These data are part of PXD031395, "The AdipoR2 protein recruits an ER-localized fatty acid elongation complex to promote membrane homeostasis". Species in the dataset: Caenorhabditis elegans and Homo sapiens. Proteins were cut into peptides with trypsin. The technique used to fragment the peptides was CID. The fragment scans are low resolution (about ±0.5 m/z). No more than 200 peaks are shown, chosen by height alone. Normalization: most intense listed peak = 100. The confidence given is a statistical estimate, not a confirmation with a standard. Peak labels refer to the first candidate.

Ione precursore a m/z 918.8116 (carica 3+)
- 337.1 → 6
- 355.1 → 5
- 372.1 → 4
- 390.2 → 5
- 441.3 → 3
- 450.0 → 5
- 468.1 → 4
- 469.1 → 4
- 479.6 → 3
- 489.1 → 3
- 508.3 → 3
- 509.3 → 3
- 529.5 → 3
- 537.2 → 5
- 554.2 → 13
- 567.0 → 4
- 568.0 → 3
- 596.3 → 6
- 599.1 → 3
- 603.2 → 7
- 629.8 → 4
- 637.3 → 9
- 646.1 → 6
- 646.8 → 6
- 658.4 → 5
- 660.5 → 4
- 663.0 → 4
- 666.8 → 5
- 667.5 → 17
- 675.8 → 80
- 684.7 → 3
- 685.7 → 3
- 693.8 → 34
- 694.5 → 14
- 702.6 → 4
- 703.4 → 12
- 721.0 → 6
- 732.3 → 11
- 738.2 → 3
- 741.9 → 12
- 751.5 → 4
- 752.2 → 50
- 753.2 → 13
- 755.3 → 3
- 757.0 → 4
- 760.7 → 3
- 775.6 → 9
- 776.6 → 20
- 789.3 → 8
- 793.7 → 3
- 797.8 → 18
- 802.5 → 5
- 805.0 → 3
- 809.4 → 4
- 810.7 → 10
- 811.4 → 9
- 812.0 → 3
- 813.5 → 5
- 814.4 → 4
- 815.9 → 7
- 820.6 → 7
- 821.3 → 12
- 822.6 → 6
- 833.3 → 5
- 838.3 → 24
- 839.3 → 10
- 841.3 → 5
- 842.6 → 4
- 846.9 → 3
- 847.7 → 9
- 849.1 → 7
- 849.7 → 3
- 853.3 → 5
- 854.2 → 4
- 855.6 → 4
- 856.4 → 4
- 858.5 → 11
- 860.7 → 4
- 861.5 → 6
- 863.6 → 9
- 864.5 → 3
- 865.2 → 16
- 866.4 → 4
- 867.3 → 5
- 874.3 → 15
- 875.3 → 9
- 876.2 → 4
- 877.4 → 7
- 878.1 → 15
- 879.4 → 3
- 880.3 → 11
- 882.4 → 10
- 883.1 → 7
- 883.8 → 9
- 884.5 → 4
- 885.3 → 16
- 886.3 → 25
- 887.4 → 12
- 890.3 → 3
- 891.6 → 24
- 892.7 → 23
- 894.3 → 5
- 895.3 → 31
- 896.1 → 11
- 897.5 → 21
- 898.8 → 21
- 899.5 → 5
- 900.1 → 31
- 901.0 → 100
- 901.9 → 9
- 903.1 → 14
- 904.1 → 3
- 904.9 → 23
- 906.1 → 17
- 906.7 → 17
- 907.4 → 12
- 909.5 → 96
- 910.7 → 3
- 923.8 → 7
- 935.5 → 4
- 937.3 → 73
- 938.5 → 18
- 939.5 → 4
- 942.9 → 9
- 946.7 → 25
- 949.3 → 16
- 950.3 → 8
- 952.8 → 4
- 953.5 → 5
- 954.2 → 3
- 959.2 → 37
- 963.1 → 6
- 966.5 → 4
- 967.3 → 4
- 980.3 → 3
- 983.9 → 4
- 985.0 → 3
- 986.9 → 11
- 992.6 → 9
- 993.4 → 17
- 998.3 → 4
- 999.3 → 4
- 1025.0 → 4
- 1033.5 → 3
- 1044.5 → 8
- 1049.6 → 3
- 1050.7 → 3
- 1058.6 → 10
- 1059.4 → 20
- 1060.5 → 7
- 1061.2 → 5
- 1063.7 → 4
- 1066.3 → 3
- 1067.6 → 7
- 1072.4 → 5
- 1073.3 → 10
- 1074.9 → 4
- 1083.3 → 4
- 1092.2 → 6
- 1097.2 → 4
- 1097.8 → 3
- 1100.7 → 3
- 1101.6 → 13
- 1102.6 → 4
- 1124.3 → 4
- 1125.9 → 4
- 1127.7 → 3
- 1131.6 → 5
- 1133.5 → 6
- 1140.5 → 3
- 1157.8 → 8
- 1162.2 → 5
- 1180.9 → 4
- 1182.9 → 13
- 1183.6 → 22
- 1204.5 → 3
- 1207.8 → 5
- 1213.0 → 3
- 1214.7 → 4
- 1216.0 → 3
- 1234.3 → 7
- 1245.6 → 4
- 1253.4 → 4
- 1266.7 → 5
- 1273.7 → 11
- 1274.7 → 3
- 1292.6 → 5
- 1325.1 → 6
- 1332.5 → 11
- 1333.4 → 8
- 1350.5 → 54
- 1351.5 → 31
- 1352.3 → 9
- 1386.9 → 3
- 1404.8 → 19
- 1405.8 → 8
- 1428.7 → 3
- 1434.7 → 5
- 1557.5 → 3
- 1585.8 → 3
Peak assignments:
- 372.1: y(3)-H2O
- 390.2: y(3)
- 554.2: b(5)
- 603.2: y(5)
- 637.3: b(13)-H2O²⁺
- 675.8: y(12)²⁺
- 693.8: b(14)-H2O²⁺
- 732.3: y(13)²⁺
- 752.2: y(6)
- 753.2: y(6) isotope
- 811.4: y(15)²⁺
- 838.3: b(8)
- 839.3: b(8) isotope
- 865.2: y(7)
- 895.3: b(18)²⁺
- 909.5: y(17)²⁺
- 937.3: b(9)
- 938.5: b(9) isotope
- 959.2: y(18)²⁺
- 1253.4: y(11)
- 1273.7: b(13)-H2O
- 1274.7: b(13)-H2O isotope
- 1332.5: y(12)-H2O
- 1333.4: y(12)-H2O isotope
- 1350.5: y(12)
- 1351.5: y(12) isotope
- 1404.8: b(14)
- 1405.8: b(14) isotope
Putative IDs: {"AQIQIGNIVPVGTLPEGTTIC[Methylthio]NVENK": 0.90}
PTMs: methylthio (MMTS) blocking on C21
Molecular formula: C118H200N32O39S2
Theoretical neutral mass: 2753.4092 Da
Mass error: +1.4 ppm
Explained intensity: 34%
Bonds covered: 12 of 25
Source protein: Large ribosomal subunit protein uL2 (rpl-8, Q9XVF7)
Taxon: Caenorhabditis elegans
Neutral mass: 2753.413 Da
Order not shown by the fragments: A1-I5, G6-I8, P10-V11, G12-T13, E16-T18, N22-V23, E24-K26